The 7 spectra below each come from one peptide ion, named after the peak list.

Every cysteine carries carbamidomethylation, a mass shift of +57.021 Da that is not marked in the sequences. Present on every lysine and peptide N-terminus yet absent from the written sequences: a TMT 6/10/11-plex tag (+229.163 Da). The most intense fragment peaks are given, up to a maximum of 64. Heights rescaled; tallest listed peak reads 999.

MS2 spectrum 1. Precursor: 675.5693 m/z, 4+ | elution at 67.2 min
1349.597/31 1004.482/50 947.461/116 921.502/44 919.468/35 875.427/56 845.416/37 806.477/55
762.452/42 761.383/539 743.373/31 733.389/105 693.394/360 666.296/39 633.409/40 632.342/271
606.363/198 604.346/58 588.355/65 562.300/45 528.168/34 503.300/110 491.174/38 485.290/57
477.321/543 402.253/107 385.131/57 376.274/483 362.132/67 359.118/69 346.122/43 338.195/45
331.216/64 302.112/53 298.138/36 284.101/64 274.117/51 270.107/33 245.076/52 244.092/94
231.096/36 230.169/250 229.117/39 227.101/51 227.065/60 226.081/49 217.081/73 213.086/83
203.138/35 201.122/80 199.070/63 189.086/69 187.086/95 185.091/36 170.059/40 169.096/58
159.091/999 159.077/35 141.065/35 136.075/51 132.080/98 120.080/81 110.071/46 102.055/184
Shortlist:
1. TATEEWGTEDWNEDLSETK (confidence 99%)
Matched peaks:
1349.597/31[b10] 1004.482/50[b7] 947.461/116[b6] 921.502/44[y6] 919.468/35[a6] 875.427/56[none] 845.416/37[none] 806.477/55[y5]
762.452/42[none] 761.383/539[b5] 743.373/31[b5-H2O] 733.389/105[a5] 693.394/360[y4] 666.296/39[none] 633.409/40[none] 632.342/271[b4]
606.363/198[y3] 604.346/58[a4] 588.355/65[y3-H2O] 562.300/45[none] 528.168/34[none] 503.300/110[b3] 491.174/38[none] 485.290/57[b3-H2O]
477.321/543[y2] 402.253/107[b2] 385.131/57[none] 376.274/483[y1] 362.132/67[none] 359.118/69[NED internal] 346.122/43[TED internal] 338.195/45[y4-H2O++]
331.216/64[b1] 302.112/53[DW internal] 298.138/36[none] 284.101/64[none] 274.117/51[DW-CO internal] 270.107/33[none] 245.076/52[ED internal] 244.092/94[NE internal]
231.096/36[TE internal] 230.169/250[whole tag] 229.117/39[DL internal] 227.101/51[none] 227.065/60[ED-H2O internal] 226.081/49[NE-H2O internal] 217.081/73[SE internal] 213.086/83[TE-H2O internal]
203.138/35[none] 201.122/80[LS internal] 199.070/63[SE-H2O internal] 189.086/69[SE-CO internal] 187.086/95[none] 185.091/36[none] 170.059/40[none] 169.096/58[none]
159.091/999[immonium W] 159.077/35[GT internal] 141.065/35[GT-H2O internal] 136.075/51[none] 132.080/98[none] 120.080/81[none] 110.071/46[none] 102.055/184[immonium E]

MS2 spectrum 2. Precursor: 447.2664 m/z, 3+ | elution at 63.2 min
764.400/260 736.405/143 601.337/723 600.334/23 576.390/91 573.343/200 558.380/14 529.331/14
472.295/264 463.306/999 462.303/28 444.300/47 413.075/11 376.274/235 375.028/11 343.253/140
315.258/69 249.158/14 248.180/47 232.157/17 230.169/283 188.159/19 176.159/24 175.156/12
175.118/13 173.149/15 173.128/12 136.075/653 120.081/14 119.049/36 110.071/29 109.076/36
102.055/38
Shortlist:
1. IEEYISK (confidence 99%)
Matched peaks:
764.400/260[b4] 736.405/143[a4] 601.337/723[b3] 600.334/23[none] 576.390/91[y3] 573.343/200[a3] 558.380/14[y3-H2O] 529.331/14[none]
472.295/264[b2] 463.306/999[y2] 462.303/28[none] 444.300/47[a2] 413.075/11[none] 376.274/235[y1] 375.028/11[none] 343.253/140[b1]
315.258/69[a1] 249.158/14[none] 248.180/47[none] 232.157/17[y2++] 230.169/283[whole tag] 188.159/19[none] 176.159/24[none] 175.156/12[none]
175.118/13[none] 173.149/15[none] 173.128/12[none] 136.075/653[immonium Y] 120.081/14[none] 119.049/36[none] 110.071/29[none] 109.076/36[none]
102.055/38[immonium E]

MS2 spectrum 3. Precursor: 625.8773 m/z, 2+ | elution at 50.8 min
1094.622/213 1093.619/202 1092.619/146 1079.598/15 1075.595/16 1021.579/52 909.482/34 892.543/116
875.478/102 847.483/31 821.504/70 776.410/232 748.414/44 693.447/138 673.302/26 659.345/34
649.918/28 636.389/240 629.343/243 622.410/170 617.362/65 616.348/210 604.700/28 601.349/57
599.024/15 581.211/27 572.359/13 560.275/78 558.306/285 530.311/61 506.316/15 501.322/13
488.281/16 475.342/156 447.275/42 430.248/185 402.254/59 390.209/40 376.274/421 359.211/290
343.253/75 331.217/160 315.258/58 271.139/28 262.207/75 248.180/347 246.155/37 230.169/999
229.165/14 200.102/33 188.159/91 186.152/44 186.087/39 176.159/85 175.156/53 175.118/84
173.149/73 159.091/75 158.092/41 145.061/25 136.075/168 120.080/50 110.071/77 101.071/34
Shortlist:
1. EAQAFVK (confidence 99%)
Matched peaks:
1094.622/213[none] 1093.619/202[none] 1092.619/146[none] 1079.598/15[none] 1075.595/16[none] 1021.579/52[none] 909.482/34[none] 892.543/116[y6]
875.478/102[b6] 847.483/31[a6] 821.504/70[y5] 776.410/232[b5] 748.414/44[a5] 693.447/138[y4] 673.302/26[none] 659.345/34[none]
649.918/28[none] 636.389/240[none] 629.343/243[b4] 622.410/170[y3] 617.362/65[precursor-NH3++] 616.348/210[none] 604.700/28[none] 601.349/57[a4]
599.024/15[none] 581.211/27[none] 572.359/13[none] 560.275/78[none] 558.306/285[b3] 530.311/61[a3] 506.316/15[none] 501.322/13[none]
488.281/16[none] 475.342/156[y2] 447.275/42[none] 430.248/185[b2] 402.254/59[a2] 390.209/40[none] 376.274/421[y1] 359.211/290[b1]
343.253/75[none] 331.217/160[a1] 315.258/58[none] 271.139/28[AQA internal] 262.207/75[none] 248.180/347[none] 246.155/37[none] 230.169/999[whole tag]
229.165/14[none] 200.102/33[AQ internal] 188.159/91[none] 186.152/44[none] 186.087/39[none] 176.159/85[none] 175.156/53[none] 175.118/84[none]
173.149/73[none] 159.091/75[none] 158.092/41[none] 145.061/25[none] 136.075/168[none] 120.080/50[immonium F] 110.071/77[none] 101.071/34[immonium Q]

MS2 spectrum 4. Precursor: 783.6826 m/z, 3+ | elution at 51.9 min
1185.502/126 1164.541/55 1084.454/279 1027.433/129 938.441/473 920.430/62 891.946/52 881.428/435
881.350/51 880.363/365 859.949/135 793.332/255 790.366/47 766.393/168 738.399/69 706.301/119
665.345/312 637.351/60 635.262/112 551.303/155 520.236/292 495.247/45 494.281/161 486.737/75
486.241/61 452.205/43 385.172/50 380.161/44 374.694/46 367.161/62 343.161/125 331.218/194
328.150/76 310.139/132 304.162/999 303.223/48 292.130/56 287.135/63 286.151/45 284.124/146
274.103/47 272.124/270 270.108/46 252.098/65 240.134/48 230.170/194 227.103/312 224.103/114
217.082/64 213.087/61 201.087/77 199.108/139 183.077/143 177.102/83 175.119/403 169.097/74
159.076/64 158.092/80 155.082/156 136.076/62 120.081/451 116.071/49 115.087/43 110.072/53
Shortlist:
1. TYGNTDGPETGFSSADTDER (confidence 99%)
Matched peaks:
1185.502/126[y11] 1164.541/55[b9] 1084.454/279[y10] 1027.433/129[y9] 938.441/473[b7] 920.430/62[b7-H2O] 891.946/52[none] 881.428/435[b6]
881.350/51[none] 880.363/365[y8] 859.949/135[none] 793.332/255[y7] 790.366/47[none] 766.393/168[b5] 738.399/69[a5] 706.301/119[y6]
665.345/312[b4] 637.351/60[a4] 635.262/112[y5] 551.303/155[b3] 520.236/292[y4] 495.247/45[none] 494.281/161[b2] 486.737/75[none]
486.241/61[none] 452.205/43[none] 385.172/50[GPET internal] 380.161/44[none] 374.694/46[none] 367.161/62[none] 343.161/125[none] 331.218/194[b1]
328.150/76[PET internal] 310.139/132[PET-H2O internal] 304.162/999[y2] 303.223/48[a1] 292.130/56[GFS internal] 287.135/63[y2-NH3] 286.151/45[y2-H2O] 284.124/146[GPE internal]
274.103/47[TDG internal] 272.124/270[none] 270.108/46[DGP internal] 252.098/65[none] 240.134/48[none] 230.170/194[whole tag] 227.103/312[PE internal] 224.103/114[none]
217.082/64[TD internal] 213.087/61[none] 201.087/77[none] 199.108/139[PE-CO internal] 183.077/143[none] 177.102/83[none] 175.119/403[y1] 169.097/74[none]
159.076/64[TG internal] 158.092/80[y1-NH3] 155.082/156[GP internal] 136.076/62[immonium Y] 120.081/451[immonium F] 116.071/49[none] 115.087/43[none] 110.072/53[none]

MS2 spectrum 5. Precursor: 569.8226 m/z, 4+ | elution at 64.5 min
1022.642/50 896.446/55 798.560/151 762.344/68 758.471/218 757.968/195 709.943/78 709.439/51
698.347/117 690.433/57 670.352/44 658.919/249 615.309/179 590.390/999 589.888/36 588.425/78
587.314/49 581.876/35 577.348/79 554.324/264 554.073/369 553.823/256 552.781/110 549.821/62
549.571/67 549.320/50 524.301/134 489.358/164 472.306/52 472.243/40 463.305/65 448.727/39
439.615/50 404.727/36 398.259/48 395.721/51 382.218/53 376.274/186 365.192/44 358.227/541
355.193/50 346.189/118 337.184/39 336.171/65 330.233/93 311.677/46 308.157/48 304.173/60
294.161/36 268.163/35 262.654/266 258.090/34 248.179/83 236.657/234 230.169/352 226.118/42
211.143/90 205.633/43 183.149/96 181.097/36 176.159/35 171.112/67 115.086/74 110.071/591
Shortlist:
1. QPCM(ox)PTHPQRPLVLK (confidence 99%)
Matched peaks:
1022.642/50[none] 896.446/55[b6-CH4SO] 798.560/151[y5] 762.344/68[b4] 758.471/218[y11++ 13C] 757.968/195[y11++] 709.943/78[y10++ 13C] 709.439/51[y10++]
698.347/117[b4-CH4SO] 690.433/57[none] 670.352/44[none] 658.919/249[y9++] 615.309/179[b3] 590.390/999[y8++] 589.888/36[none] 588.425/78[y3]
587.314/49[a3] 581.876/35[y8-NH3++] 577.348/79[none] 554.324/264[precursor-CH4SO++++ 13C2] 554.073/369[precursor-CH4SO++++ 13C] 553.823/256[precursor-CH4SO++++] 552.781/110[none] 549.821/62[none]
549.571/67[none] 549.320/50[none] 524.301/134[none] 489.358/164[y2] 472.306/52[none] 472.243/40[none] 463.305/65[none] 448.727/39[none]
439.615/50[y9+++] 404.727/36[none] 398.259/48[none] 395.721/51[none] 382.218/53[PQR internal] 376.274/186[y1] 365.192/44[none] 358.227/541[b1]
355.193/50[none] 346.189/118[none] 337.184/39[none] 336.171/65[none] 330.233/93[a1] 311.677/46[none] 308.157/48[none] 304.173/60[none]
294.161/36[none] 268.163/35[none] 262.654/266[none] 258.090/34[PC internal] 248.179/83[none] 236.657/234[none] 230.169/352[whole tag] 226.118/42[PQ internal]
211.143/90[PL internal] 205.633/43[none] 183.149/96[PL-CO internal] 181.097/36[none] 176.159/35[none] 171.112/67[none] 115.086/74[none] 110.071/591[immonium H]

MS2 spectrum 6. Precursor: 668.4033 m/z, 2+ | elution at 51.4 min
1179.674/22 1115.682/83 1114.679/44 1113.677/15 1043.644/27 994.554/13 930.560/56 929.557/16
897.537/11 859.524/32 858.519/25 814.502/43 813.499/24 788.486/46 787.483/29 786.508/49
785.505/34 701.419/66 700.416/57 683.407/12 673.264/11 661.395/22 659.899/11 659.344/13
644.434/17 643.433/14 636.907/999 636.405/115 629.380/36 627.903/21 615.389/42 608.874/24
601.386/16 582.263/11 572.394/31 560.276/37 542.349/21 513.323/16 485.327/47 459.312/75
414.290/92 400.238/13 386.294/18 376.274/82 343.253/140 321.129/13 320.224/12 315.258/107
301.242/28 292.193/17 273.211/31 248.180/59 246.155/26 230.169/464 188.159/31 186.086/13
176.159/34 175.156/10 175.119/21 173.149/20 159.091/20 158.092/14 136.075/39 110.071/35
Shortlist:
1. LAAGSAIM(ox)K (confidence 99%)
Matched peaks:
1179.674/22[none] 1115.682/83[none] 1114.679/44[none] 1113.677/15[none] 1043.644/27[none] 994.554/13[none] 930.560/56[none] 929.557/16[y8-CH4SO]
897.537/11[none] 859.524/32[none] 858.519/25[y7-CH4SO] 814.502/43[none] 813.499/24[b7] 788.486/46[none] 787.483/29[y6-CH4SO] 786.508/49[none]
785.505/34[a7] 701.419/66[none] 700.416/57[b6] 683.407/12[none] 673.264/11[none] 661.395/22[none] 659.899/11[none] 659.344/13[none]
644.434/17[none] 643.433/14[y4-CH4SO] 636.907/999[none] 636.405/115[precursor-CH4SO++] 629.380/36[b5] 627.903/21[none] 615.389/42[none] 608.874/24[none]
601.386/16[a5] 582.263/11[none] 572.394/31[y3-CH4SO] 560.276/37[none] 542.349/21[b4] 513.323/16[none] 485.327/47[b3] 459.312/75[y2-CH4SO]
414.290/92[b2] 400.238/13[none] 386.294/18[a2] 376.274/82[y1] 343.253/140[b1] 321.129/13[none] 320.224/12[none] 315.258/107[a1]
301.242/28[none] 292.193/17[none] 273.211/31[none] 248.180/59[none] 246.155/26[none] 230.169/464[whole tag] 188.159/31[none] 186.086/13[none]
176.159/34[none] 175.156/10[none] 175.119/21[none] 173.149/20[none] 159.091/20[none] 158.092/14[none] 136.075/39[none] 110.071/35[none]

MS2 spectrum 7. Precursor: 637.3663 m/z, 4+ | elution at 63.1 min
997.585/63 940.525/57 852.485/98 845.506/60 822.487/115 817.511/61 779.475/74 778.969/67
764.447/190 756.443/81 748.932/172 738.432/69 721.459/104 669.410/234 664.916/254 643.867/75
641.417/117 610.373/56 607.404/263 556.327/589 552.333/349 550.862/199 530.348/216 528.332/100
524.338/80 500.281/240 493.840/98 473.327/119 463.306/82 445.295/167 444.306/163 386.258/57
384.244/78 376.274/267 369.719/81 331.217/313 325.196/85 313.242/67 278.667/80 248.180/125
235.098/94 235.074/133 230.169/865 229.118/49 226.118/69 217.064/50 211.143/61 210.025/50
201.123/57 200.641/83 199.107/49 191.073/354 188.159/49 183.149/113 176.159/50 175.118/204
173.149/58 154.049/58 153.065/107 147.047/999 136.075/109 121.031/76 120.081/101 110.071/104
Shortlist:
1. TPQISM(ox)SDIDLNVKGPK (confidence 99%)
Matched peaks:
997.585/63[none] 940.525/57[none] 852.485/98[none] 845.506/60[none] 822.487/115[y11++] 817.511/61[none] 779.475/74[y10++ 13C] 778.969/67[y10++]
764.447/190[none] 756.443/81[b5] 748.932/172[none] 738.432/69[b5-H2O] 721.459/104[y9++] 669.410/234[b4] 664.916/254[y8++] 643.867/75[none]
641.417/117[a4] 610.373/56[none] 607.404/263[y7++] 556.327/589[b3] 552.333/349[none] 550.862/199[y6++] 530.348/216[y3] 528.332/100[a3]
524.338/80[none] 500.281/240[none] 493.840/98[y5++] 473.327/119[y2] 463.306/82[none] 445.295/167[none] 444.306/163[y4++] 386.258/57[none]
384.244/78[none] 376.274/267[y1] 369.719/81[none] 331.217/313[b1] 325.196/85[none] 313.242/67[none] 278.667/80[none] 248.180/125[none]
235.098/94[none] 235.074/133[none] 230.169/865[whole tag] 229.118/49[none] 226.118/69[none] 217.064/50[none] 211.143/61[none] 210.025/50[none]
201.123/57[none] 200.641/83[none] 199.107/49[none] 191.073/354[none] 188.159/49[none] 183.149/113[none] 176.159/50[none] 175.118/204[none]
173.149/58[none] 154.049/58[none] 153.065/107[none] 147.047/999[none] 136.075/109[none] 121.031/76[none] 120.081/101[none] 110.071/104[none]

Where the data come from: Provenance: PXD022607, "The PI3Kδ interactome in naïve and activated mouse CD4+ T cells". organism=Mus musculus. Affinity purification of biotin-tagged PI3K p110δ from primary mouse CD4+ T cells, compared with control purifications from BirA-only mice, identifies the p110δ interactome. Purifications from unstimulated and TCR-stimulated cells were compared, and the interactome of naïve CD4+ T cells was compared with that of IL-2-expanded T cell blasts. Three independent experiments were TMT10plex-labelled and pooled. Sample conditions: material: CD4+ T cell blasts; extract: streptavidin affinity purification; mixed: p110δ-AviTag vs control pull-down, unstimulated vs TCR-stimulated. Protein digestion was performed with trypsin. Instrument = Q Exactive Plus; fragmentation = HCD.